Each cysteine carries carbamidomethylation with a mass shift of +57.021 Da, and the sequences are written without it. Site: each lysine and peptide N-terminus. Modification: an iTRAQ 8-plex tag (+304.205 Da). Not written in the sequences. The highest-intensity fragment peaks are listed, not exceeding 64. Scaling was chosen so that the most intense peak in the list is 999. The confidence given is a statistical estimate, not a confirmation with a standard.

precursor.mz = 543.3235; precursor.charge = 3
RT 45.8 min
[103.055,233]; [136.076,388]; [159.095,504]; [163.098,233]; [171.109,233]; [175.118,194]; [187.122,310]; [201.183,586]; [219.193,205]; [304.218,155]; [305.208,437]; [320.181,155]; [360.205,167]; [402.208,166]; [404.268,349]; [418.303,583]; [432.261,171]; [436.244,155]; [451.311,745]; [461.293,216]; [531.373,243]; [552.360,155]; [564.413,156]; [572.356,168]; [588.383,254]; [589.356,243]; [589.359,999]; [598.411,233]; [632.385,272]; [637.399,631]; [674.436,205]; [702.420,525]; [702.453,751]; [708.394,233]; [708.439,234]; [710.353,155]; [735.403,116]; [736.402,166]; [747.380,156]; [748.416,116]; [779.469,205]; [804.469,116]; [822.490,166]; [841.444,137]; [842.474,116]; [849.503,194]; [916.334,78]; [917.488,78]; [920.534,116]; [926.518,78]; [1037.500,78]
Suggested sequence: VGQLFAAWK
Estimated confidence: 0.45
Close rivals: VGQIFAAWK, probability 0.45
I/L variants: identical fragment masses.
Peak annotations under the best match: 589.359 is b3, 702.453 is b4, 451.311 is y1, 637.399 is y2, 708.439 is y3, 779.469 is y4, 849.503 is b5, 920.534 is b6

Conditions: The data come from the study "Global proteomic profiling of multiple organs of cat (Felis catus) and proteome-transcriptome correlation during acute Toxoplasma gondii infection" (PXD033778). Species: Felis catus. Experimental condition: time: 7 days post-infection. Proteolysis was carried out with trypsin. These spectra were measured on TripleTOF 5600.